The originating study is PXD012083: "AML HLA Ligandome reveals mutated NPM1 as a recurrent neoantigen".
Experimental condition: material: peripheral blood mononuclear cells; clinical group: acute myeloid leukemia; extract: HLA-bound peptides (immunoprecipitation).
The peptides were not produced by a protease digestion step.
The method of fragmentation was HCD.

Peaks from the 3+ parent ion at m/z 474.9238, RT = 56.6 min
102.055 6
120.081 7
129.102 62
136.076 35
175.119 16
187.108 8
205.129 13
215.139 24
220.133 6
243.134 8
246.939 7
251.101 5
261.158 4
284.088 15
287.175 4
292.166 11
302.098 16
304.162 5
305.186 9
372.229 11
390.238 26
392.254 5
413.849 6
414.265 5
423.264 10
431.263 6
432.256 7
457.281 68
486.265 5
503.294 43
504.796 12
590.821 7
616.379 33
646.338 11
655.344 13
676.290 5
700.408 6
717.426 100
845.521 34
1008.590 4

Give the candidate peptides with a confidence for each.
IEGDYKTIAKER
Confidence in the match: 0.99
Lower-ranked matches: -

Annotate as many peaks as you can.
175.119,y1
304.162,y2
432.256,y3
503.294,y4
616.379,y5
717.426,y6
845.521,y7
423.264,y7²⁺
1008.590,y8
504.796,y8²⁺
590.821,y10²⁺
655.344,y11²⁺
243.134,b2
486.265,y4-NH3
646.338,y11-H2O²⁺
215.139,a2
284.088,internal-EGD-H2O
292.166,internal-YK
302.098,internal-EGD
102.055,imm E
136.076,imm Y

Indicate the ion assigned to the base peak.
For m/z 717.426, the assignment is y6: the last 6 residues (TIAKER), charge 1+.

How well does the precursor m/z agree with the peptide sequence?
Computed m/z 474.9244, giving -1.3 ppm error.

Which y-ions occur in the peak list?
y1, y2, y3, y4, y5, y6, y7, y8, y10 and y11.

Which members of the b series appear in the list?
b2.